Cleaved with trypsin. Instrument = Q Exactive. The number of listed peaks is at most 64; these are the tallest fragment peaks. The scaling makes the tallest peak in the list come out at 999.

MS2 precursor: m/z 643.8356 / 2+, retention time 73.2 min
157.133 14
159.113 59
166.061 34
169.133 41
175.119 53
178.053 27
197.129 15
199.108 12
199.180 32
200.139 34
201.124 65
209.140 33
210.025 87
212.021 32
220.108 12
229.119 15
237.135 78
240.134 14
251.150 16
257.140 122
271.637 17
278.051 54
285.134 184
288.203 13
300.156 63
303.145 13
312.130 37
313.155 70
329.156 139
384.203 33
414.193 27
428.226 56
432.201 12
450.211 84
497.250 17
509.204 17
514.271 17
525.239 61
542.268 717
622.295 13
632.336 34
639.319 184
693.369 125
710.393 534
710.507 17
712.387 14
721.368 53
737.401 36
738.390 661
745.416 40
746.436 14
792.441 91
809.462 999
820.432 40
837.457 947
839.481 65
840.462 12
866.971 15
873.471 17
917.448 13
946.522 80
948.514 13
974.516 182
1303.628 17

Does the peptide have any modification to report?
Modifications to report: none.

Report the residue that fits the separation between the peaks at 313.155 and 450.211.
The spacing of 137.056 matches histidine (H), whose residue mass is 137.059.

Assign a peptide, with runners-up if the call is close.
RGDVNPVVHFF [99%]

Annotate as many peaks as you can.
169.133 int PV-CO, 197.129 int PV, 209.140 int VH-CO, 237.135 int VH, 257.140 int HF-CO, 271.637 b5(2+), 285.134 int HF, 312.130 b3-NH3, 313.155 y2, 329.156 b3, 384.203 int VHF, 428.226 b4, 432.201 y3-H2O, 450.211 y3, 514.271 a5, 525.239 b5-NH3, 542.268 b5, 622.295 b6-NH3, 639.319 b6, 710.393 a7, 721.368 b7-NH3, 738.390 b7, 809.462 a8, 820.432 b8-NH3, 837.457 b8, 946.522 a9, 974.516 b9

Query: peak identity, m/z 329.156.
The annotation at m/z 329.156 is b3, which stands for the first 3 residues (RGD), charge 1+.

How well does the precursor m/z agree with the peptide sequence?
Computed m/z 643.8357, giving -0.1 ppm error.

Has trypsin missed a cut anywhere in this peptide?
1, located after R1.